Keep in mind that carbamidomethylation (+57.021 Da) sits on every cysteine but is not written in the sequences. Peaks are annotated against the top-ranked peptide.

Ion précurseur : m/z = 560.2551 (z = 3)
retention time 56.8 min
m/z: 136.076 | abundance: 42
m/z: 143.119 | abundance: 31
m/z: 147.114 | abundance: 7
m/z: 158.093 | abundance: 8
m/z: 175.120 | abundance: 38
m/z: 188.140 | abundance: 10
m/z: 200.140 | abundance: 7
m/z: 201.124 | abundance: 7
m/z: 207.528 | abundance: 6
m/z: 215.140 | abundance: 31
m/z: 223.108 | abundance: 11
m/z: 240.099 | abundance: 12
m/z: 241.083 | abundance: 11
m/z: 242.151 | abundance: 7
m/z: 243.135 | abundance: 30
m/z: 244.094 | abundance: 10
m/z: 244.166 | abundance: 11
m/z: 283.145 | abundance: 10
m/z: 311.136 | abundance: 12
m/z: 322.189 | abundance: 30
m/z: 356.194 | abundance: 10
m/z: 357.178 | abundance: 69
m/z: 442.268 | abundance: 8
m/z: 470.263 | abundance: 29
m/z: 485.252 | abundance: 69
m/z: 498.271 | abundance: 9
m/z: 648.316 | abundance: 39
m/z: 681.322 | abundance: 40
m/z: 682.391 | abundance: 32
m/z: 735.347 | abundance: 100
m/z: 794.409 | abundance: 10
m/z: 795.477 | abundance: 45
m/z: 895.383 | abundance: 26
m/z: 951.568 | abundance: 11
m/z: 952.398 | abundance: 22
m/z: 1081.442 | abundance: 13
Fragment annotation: 175.120 -> y1 | 322.189 -> y2 | 485.252 -> y3 | 648.316 -> y4 | 735.347 -> y5 | 895.383 -> y6 | 952.398 -> y7 | 1081.442 -> y8 | 243.135 -> b2 | 357.178 -> b3 | 470.263 -> b4 | 158.093 -> y1-NH3 | 215.140 -> a2 | 442.268 -> a4 | 242.151 -> LQ internal | 244.094 -> EN internal | 356.194 -> NLQ internal | 136.076 -> imm. Y
Top hit: IENLQEGCSYYFR (95%)
Formula: C74H107N19O24S | Calculated monoisotopic mass: 1677.7457 Da | Intensity explained: 67% | Measured neutral mass: 1677.743 Da

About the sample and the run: The sample was taken from Mus musculus. Proteolysis was carried out with trypsin. Acquisition instrument: Q Exactive.